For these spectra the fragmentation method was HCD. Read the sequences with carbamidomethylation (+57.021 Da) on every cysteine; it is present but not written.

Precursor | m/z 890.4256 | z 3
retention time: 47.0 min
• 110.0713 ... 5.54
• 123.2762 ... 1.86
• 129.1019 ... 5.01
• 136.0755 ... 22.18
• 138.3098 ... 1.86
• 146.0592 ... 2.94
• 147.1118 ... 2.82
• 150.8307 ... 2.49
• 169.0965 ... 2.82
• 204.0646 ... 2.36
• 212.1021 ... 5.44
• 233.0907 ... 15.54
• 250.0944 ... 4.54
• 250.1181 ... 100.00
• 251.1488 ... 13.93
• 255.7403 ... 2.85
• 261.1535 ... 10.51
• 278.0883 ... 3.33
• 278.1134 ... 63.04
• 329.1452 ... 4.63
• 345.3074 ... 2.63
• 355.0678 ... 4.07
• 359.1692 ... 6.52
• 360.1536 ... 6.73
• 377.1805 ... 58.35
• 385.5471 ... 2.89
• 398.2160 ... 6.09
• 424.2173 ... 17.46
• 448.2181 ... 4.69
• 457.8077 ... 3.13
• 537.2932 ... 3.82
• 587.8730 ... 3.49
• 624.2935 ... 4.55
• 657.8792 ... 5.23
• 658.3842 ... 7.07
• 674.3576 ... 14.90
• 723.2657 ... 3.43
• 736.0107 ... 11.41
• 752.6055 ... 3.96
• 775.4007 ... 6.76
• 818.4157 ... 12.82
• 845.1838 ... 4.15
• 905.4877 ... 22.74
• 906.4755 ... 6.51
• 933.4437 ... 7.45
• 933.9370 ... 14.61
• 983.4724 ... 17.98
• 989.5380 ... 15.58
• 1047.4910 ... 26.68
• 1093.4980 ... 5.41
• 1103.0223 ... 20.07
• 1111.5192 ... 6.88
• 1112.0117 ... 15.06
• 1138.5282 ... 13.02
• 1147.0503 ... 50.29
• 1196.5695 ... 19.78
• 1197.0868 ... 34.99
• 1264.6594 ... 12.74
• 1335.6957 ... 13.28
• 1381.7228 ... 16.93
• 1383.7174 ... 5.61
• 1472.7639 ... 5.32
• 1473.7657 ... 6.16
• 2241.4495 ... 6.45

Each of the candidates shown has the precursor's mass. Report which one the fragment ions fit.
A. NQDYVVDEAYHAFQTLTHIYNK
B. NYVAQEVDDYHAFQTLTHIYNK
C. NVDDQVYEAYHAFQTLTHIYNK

Candidate B. Matched b and y ion counts: 11 for A, 19 for B and 12 for C.

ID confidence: near certain, 99%
Fragment annotation:
- 147.1118: y1
- 261.1535: y2
- 424.2173: y3
- 537.2932: y4
- 674.3576: y5
- 775.4007: y6
- 989.5380: y8
- 1264.6594: y10
- 1335.6957: y11
- 1472.7639: y12
- 818.4157: y13++
- 933.4437: y15++
- 1047.4910: y17++
- 1111.5192: y18++
- 1147.0503: y19++
- 1196.5695: y20++
- 278.1134: b2
- 377.1805: b3
- 448.2181: b4
- 129.1019: y1-H2O
- 1103.0223: y18-NH3++
- 1138.5282: y19-NH3++
- 359.1692: b3-H2O
- 360.1536: b3-NH3
- 250.1181: a2
- 251.1488: int HI
- 329.1452: int AQE
- 110.0713: Imm-H
- 136.0755: Imm-Y
- 933.9370: y15++ iso1
- 1112.0117: y18++ iso1
- 1473.7657: y12 iso1